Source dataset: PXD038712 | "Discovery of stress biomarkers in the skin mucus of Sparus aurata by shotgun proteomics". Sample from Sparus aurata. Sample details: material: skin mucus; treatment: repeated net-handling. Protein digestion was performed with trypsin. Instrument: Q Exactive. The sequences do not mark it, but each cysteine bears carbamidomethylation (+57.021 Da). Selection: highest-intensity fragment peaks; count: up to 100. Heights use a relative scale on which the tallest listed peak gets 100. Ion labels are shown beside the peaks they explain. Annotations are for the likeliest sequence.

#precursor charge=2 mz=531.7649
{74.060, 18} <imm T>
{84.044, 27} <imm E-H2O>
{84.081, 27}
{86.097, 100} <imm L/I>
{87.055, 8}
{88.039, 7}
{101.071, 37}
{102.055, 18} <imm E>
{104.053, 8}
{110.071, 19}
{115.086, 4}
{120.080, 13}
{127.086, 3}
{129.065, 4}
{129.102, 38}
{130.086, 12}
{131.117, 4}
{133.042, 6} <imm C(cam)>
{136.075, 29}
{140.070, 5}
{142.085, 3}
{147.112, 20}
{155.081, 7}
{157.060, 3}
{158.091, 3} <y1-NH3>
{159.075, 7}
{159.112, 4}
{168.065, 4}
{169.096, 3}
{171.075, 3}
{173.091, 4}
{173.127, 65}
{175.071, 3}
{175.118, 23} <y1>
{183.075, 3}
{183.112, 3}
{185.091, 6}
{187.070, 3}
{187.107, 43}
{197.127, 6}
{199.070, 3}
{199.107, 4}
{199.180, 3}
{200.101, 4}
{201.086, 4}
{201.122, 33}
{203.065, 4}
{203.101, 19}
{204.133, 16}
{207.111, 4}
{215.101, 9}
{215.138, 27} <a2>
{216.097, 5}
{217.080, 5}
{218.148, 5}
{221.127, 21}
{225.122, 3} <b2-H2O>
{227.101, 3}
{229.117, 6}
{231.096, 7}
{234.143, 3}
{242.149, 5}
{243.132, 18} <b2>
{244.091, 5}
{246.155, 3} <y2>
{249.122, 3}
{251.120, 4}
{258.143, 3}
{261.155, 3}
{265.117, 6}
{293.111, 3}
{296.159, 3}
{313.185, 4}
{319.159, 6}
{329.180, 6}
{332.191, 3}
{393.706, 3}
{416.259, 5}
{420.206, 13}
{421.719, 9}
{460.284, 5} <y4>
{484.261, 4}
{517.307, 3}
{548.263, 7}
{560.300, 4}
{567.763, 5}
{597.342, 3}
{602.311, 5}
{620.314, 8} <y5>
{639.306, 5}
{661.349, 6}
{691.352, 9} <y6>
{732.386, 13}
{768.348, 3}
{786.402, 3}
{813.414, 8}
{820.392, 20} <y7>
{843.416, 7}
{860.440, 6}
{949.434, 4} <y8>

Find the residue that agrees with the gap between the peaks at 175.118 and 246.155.
The spacing comes out at 71.037. That corresponds to alanine (A), residue mass 71.037.

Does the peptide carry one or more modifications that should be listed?
No, there is none to report.

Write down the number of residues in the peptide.
A total of 9 residues.

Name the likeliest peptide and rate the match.
LEEACTLAR, 99%

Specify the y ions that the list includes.
y1, y2, y4, y5, y6, y7 and y8.

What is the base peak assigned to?
You are looking at imm L/I at m/z 86.097, which corresponds to the immonium ion of leucine or isoleucine.

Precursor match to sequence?
The calculated m/z comes out at 531.7660, for an error of -2.2 ppm.